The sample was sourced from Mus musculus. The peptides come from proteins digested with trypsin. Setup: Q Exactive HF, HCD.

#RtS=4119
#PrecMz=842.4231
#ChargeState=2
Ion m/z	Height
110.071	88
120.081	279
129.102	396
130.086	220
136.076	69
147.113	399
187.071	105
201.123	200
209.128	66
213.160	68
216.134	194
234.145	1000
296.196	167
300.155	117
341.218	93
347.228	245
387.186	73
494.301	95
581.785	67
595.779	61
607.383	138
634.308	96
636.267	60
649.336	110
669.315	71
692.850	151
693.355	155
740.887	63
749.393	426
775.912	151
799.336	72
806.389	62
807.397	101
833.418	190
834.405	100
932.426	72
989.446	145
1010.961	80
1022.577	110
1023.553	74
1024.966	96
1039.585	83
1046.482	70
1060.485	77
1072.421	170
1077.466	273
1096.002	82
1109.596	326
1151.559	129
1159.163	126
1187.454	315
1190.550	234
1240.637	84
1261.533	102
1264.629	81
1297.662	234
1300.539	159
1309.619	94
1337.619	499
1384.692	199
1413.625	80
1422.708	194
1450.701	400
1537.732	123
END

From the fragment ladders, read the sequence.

With m/z 842.4231 and charge 2+, the precursor has a neutral mass of 1682.832 Da.

y ladder (C-terminus first), start = water + proton (19.018):
y1 147.113: +128.095 = K
y2 234.145: +87.032 = S
y3 347.228: +113.083 = L/I
y4 494.301: +147.073 = F
y5 607.383: +113.082 = L/I
y? 1022.577: +415.194 = a stretch that the mass alone does not identify
y? 1109.596: +87.019 = S
y? 1240.637: +131.041 = M
y? 1297.662: +57.025 = G
y? 1384.692: +87.030 = S
The whole peptide (MH+) lies 299.15 above the last y ion, matching maybe L/I + W; order not shown

b series, read from the N-terminus, starting from a proton (1.007):
b? 187.071: +186.064 = maybe W, or A + D, or E + G; order not shown
b? 300.155: +113.084 = L/I
b? 387.186: +87.031 = S
b? 1077.466: +690.280 = a stretch that the mass alone does not identify
b? 1190.550: +113.084 = L/I
b? 1337.619: +147.069 = F
b? 1450.701: +113.082 = L/I
b? 1537.732: +87.031 = S
Mass difference, last b ion to MH+ minus H2O: 128.10 = K

Result: [gap 186.064]LSGMS[gap 415.194]LFLSK, incomplete where a mass is shown. Mass does not tell L from I, so L stands for either.

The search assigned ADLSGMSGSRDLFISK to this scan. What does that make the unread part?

The gap of 186.064 is AD, calculated 186.064.
The gap of 415.194 is GSRD, calculated 415.182.
Total: 1682.830 Da calculated, 1682.832 Da from the precursor.

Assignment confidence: 99%
Peak assignments: y1 147.11 | y2 234.15 | y3 347.23 | y4 494.30 | y5 607.38 | y9 1022.58 | y10 1109.60 | y11 1240.64 | y12 1297.66 | y12^2+ 649.34 | y13 1384.69 | y13^2+ 692.85 | y14^2+ 749.39 | b2 187.07 | b3 300.16 | b4 387.19 | b11 1077.47 | b12 1190.55 | b12^2+ 595.78 | b13 1337.62 | b13^2+ 669.32 | b14 1450.70 | b15 1537.73 | y1-18 129.10 | y1-17 130.09 | y2-18 216.13 | y14-17^2+ 740.89 | a13 1309.62 | a14 1422.71 | prec-18^2+ 833.42 | int(LS) 201.12 | F immonium 120.08 | y13^2+ M+1 693.36